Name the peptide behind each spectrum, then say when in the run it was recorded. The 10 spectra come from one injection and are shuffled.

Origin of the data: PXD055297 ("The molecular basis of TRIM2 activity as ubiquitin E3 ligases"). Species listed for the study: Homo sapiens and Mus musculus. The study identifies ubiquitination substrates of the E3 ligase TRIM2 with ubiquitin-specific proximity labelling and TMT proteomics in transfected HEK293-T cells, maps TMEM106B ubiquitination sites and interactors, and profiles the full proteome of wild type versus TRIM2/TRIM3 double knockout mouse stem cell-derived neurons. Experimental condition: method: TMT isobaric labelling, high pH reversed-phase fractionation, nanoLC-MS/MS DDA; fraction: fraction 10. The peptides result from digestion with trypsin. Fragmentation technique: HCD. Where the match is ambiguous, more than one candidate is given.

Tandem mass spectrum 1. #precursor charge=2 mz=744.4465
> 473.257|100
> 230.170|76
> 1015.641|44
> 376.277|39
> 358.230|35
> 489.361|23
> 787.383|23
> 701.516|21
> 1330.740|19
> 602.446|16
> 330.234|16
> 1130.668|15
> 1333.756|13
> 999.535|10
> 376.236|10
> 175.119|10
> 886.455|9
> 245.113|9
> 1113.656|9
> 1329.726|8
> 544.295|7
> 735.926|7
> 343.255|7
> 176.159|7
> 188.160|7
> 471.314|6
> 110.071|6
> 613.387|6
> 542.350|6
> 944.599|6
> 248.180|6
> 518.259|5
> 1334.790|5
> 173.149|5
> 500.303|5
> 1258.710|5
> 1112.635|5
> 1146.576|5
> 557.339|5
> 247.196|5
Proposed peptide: [+229.1629]-QN[+0.9840]AQDVLLK[+229.1629]
Est. probability: 99%
Peak identities: whole tag = 230.170; a1 = 330.234; b1 = 358.230; y1 = 376.277; b2 = 473.257; y2 = 489.361; b3 = 544.295; y3 = 602.446; y4 = 701.516; b5 = 787.383; b6 = 886.455; y6 = 944.599; b7 = 999.535; y7 = 1015.641; y8 = 1130.668
RT: 55.7 min

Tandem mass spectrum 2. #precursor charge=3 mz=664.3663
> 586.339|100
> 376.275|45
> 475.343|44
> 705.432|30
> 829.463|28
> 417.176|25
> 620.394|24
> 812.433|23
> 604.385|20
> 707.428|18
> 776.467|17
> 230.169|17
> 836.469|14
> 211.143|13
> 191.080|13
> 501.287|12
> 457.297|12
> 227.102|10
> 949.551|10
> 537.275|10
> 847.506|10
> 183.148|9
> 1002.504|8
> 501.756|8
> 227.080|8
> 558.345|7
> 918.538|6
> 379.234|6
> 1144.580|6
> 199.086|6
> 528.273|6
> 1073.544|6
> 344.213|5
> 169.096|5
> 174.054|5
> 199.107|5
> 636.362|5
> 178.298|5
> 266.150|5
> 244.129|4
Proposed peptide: [+229.1629]-NLEPEW[+3.9949]AAAATEVK[+229.1629]
Est. probability: 90%
Peak identities: internal EP-28 = 199.107; internal EP = 227.102; whole tag = 230.169; internal AAT = 244.129; b1 = 344.213; y1 = 376.275; internal PEW[+3.9949] = 417.176; b2 = 457.297; y2 = 475.343; a3 = 558.345; b3 = 586.339; y3 = 604.385; y4 = 705.432; y5 = 776.467; b5 = 812.433; y6 = 847.506; y7 = 918.538; b6 = 1002.504; b7 = 1073.544; b8 = 1144.580
RT: 68.6 min

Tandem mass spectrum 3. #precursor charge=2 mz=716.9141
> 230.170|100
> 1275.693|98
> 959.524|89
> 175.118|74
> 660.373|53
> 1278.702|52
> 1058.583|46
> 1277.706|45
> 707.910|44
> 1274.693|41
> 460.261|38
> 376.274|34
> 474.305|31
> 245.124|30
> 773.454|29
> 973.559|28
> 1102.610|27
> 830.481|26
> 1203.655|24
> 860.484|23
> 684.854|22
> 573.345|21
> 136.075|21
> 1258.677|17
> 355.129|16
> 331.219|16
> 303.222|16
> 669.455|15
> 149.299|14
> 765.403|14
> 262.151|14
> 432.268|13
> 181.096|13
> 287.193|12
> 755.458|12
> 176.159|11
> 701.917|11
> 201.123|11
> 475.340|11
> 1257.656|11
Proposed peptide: [+229.1629]-TELSLGEVISR
Est. probability: 99%
Peak identities: y1 = 175.118; internal LS = 201.123; whole tag = 230.170; y2-17 = 245.124; y2 = 262.151; a1 = 303.222; b1 = 331.219; a2 = 432.268; b2 = 460.261; y4 = 474.305; b3 = 573.345; b4 = 660.373; parent-18^2+ = 707.910; b5-18 = 755.458; b5 = 773.454; b6 = 830.481; y8 = 860.484; b7 = 959.524; y9 = 973.559; b8 = 1058.583; y10 = 1102.610
RT: 66.2 min

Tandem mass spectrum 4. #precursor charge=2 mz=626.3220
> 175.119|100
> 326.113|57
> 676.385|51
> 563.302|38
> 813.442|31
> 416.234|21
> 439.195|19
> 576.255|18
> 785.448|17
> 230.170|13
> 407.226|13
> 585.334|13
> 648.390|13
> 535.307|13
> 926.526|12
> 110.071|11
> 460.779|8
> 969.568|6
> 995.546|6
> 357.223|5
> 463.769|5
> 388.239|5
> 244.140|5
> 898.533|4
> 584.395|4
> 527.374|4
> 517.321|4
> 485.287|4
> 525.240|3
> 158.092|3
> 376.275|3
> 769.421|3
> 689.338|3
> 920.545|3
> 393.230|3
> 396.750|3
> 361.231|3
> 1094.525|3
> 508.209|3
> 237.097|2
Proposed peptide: [+229.1629]-GEFLHLC[+47.9847]R
Est. probability: 90%
Peak identities: imm H = 110.071; y1-17 = 158.092; y1 = 175.119; whole tag = 230.170; y2 = 326.113; a2 = 388.239; b5^2+ = 407.226; b2 = 416.234; y3 = 439.195; b6^2+ = 463.769; a3 = 535.307; b3 = 563.302; y4 = 576.255; a4 = 648.390; b4 = 676.385; y5 = 689.338; a5 = 785.448; b5 = 813.442; a6 = 898.533; b6 = 926.526
RT: 55.4 min

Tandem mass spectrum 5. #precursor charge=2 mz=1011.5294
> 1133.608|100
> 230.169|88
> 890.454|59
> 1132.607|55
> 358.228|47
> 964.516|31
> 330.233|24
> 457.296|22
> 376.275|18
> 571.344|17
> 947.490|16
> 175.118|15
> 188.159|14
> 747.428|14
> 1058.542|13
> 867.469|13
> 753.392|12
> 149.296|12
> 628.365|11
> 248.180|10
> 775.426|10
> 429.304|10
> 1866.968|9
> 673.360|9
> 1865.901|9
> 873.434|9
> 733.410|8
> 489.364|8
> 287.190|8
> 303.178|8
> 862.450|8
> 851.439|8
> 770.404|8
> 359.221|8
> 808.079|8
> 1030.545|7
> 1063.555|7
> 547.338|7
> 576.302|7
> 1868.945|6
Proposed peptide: [+229.1629]-GAVNGFDPAPPPPGLGSSR
Est. probability: 99%
Peak identities: y1 = 175.118; whole tag = 230.169; b1 = 287.190; a2 = 330.233; b2 = 358.228; a3 = 429.304; b3 = 457.296; y6 = 576.302; b5 = 628.365; y7 = 673.360; a6 = 747.428; y8-17 = 753.392; b6 = 775.426; y9 = 867.469; b7-17 = 873.434; b7 = 890.454; y10-17 = 947.490; y10 = 964.516; a9 = 1030.545; b9 = 1058.542; y12 = 1132.607
RT: 57.2 min

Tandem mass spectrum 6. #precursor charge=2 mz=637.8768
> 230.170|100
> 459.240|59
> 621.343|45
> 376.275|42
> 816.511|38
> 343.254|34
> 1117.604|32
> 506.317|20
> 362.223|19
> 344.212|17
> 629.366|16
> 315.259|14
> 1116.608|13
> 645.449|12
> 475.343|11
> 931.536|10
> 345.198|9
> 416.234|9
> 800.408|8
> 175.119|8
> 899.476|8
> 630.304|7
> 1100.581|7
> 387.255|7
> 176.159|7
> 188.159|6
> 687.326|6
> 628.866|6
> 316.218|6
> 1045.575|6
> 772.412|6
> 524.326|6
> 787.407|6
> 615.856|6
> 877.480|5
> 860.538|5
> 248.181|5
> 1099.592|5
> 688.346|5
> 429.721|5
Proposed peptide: [+229.1629]-NN[+0.9840]GNGLVK[+229.1629]
Est. probability: 99%
Peak identities: whole tag = 230.170; a1 = 316.218; b1 = 344.212; y1 = 376.275; b2 = 459.240; y2 = 475.343; parent-18^2+ = 628.866; parent-17^2+ = 629.366; b4 = 630.304; y4 = 645.449; b5 = 687.326; a6 = 772.412; b6 = 800.408; y6 = 816.511; b7 = 899.476; y7 = 931.536
RT: 32.2 min

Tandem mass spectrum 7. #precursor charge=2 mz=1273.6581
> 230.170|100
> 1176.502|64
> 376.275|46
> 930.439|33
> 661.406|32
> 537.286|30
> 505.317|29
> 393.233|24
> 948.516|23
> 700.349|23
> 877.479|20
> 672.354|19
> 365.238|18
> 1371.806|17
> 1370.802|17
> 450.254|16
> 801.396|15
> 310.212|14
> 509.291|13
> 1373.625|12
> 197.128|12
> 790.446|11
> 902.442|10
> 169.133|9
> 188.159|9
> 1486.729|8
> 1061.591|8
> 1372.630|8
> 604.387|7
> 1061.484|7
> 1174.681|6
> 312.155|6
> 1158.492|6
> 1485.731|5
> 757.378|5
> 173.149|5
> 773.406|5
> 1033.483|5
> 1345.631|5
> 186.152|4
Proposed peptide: [+229.1629]-YGSYTEMDPVIIASEGVEK[+229.1629]
Est. probability: 99%
Peak identities: internal PV-28 = 169.133; internal PV = 197.128; whole tag = 230.170; internal PVI = 310.212; internal DPV = 312.155; a1 = 365.238; y1 = 376.275; b1 = 393.233; b2 = 450.254; y2 = 505.317; a3 = 509.291; b3 = 537.286; y3 = 604.387; y4 = 661.406; a4 = 672.354; b4 = 700.349; a5 = 773.406; y5 = 790.446; b5 = 801.396; y6 = 877.479; a6 = 902.442; b6 = 930.439; y7 = 948.516; a7 = 1033.483; b7 = 1061.484; y8 = 1061.591; b8-18 = 1158.492; y9 = 1174.681; b8 = 1176.502; y11 = 1370.802; y11 M+1 = 1371.806; b10 = 1372.630; b10 M+1 = 1373.625
RT: 85.4 min

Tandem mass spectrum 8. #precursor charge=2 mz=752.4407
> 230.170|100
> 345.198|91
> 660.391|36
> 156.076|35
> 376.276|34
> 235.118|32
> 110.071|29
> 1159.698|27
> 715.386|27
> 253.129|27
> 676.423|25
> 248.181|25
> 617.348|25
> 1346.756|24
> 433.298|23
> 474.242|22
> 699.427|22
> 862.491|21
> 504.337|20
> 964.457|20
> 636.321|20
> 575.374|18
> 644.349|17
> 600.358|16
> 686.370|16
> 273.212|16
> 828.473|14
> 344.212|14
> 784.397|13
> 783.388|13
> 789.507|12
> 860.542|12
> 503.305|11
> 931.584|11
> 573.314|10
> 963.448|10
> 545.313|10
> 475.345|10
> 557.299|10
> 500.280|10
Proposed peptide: [+229.1629]-N[+0.9840]EVAALTAAGK[+229.1629]
Est. probability: 99%
Peak identities: whole tag = 230.170; b1 = 345.198; y1 = 376.276; y2 = 433.298; b2 = 474.242; y3 = 504.337; a3 = 545.313; b3 = 573.314; y4 = 575.374; b4 = 644.349; y5 = 676.423; b5 = 715.386; y6 = 789.507; b6 = 828.473; y7 = 860.542; y8 = 931.584; y10 = 1159.698
RT: 57.0 min

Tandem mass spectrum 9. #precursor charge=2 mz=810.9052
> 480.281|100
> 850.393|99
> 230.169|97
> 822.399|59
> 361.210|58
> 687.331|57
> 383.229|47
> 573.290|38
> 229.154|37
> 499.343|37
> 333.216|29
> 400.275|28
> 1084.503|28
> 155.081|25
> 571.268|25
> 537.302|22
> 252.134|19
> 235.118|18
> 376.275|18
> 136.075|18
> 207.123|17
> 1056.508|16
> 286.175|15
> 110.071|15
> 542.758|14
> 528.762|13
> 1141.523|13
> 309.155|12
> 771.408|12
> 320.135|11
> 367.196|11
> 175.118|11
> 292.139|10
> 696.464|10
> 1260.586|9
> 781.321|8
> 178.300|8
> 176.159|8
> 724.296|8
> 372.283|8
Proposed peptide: [+229.1629]-MPDGGYPHGPPGPL
Est. probability: 99%
Peak identities: imm H = 110.071; imm Y = 136.075; internal GP = 155.081; internal PH-28 = 207.123; y2 = 229.154; whole tag = 230.169; internal PH = 235.118; internal GPP = 252.134; y3 = 286.175; internal PHG = 292.139; internal GPPG = 309.155; a1 = 333.216; b1 = 361.210; y4 = 383.229; y5 = 480.281; y6 = 537.302; b8^2+ = 542.758; b9^2+ = 571.268; b3 = 573.290; b5 = 687.331; y8 = 771.408; a6 = 822.399; b6 = 850.393; a8 = 1056.508; b8 = 1084.503; b9 = 1141.523; y13 = 1260.586
RT: 60.5 min

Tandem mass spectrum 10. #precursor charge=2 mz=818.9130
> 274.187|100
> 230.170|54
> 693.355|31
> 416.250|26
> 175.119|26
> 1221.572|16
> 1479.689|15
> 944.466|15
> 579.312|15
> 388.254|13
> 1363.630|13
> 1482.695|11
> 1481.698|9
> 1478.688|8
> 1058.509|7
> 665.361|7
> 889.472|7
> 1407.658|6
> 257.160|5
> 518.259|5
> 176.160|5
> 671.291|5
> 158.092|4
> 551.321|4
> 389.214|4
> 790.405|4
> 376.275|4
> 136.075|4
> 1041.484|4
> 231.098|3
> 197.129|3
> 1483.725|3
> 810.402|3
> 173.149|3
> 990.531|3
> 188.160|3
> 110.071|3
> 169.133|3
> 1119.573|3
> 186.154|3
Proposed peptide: [+229.1629]-WYNPVTEEDVR
Est. probability: 99%
Peak identities: imm Y = 136.075; y1-17 = 158.092; internal PV-28 = 169.133; y1 = 175.119; internal PV = 197.129; whole tag = 230.170; internal TE = 231.098; y2-17 = 257.160; y2 = 274.187; a1 = 388.254; y3 = 389.214; b1 = 416.250; y4 = 518.259; a2 = 551.321; b2 = 579.312; a3 = 665.361; internal PVTEED = 671.291; b3 = 693.355; b4 = 790.405; parent-17^2+ = 810.402; b5 = 889.472; y8 = 944.466; b6 = 990.531; y9-17 = 1041.484; y9 = 1058.509; b7 = 1119.573; y10 = 1221.572; b9 = 1363.630
RT: 61.9 min